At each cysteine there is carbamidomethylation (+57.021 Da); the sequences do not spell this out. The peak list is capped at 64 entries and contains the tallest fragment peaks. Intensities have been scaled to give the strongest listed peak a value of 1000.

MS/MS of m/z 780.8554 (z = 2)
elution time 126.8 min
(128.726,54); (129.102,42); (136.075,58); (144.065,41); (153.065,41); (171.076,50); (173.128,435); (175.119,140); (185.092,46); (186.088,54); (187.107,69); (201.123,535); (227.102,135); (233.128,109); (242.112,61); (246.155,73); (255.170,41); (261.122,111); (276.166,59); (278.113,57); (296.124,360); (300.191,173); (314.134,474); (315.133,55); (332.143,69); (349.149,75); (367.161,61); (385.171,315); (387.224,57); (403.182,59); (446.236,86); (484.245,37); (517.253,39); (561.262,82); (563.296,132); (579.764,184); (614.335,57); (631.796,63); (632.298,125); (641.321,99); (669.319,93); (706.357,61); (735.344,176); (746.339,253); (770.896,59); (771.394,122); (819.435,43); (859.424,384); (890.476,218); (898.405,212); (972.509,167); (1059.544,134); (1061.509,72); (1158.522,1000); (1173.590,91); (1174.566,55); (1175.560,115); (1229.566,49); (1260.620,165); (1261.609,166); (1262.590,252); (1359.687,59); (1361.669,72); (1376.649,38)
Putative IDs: {"[+42.0106]-TTSAPYYGDSAVMR": "99%"}
Modifications: acetylation on the N-terminus; Chemical formula: C67H101N17O24S; Theoretical neutral mass: 1559.6926 Da; Precursor mass error: +2.3 ppm; Share of listed intensity explained: 34%; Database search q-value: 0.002; Neutral mass: 1559.696 Da; Order not shown by the fragments: T2-S3, P5-Y6, G8-D9, S10-M13
Peak annotations: 136.075 -> immonium Y; 144.065 -> b1; 175.119 -> y1; 227.102 -> b2-H2O; 314.134 -> b3-H2O; 332.143 -> b3; 385.171 -> b4-H2O; 403.182 -> b4; 563.296 -> y5; 579.764 -> y10++; 735.344 -> y7; 898.405 -> y8; 1158.522 -> y10; 1229.566 -> y11
Likely co-fragmented peptide: SIVSNSIINADAEAR [z=2] - 201.123 -> b2; 246.155 -> y2; 300.191 -> b3; 387.224 -> b4; 446.236 -> y4; 561.262 -> y5; 632.298 -> y6; 746.339 -> y7; 859.424 -> y8; 972.509 -> y9; 1059.544 -> y10; 1173.590 -> y11; 1260.620 -> y12; 1359.687 -> y13

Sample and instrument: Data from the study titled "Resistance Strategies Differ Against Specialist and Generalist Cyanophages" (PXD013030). Conditions of this sample: organism: Synechococcus; treatment: cyanophage infection. Proteolytic enzyme: trypsin. The fragmentation method was HCD, and the measurements were made on Q Exactive.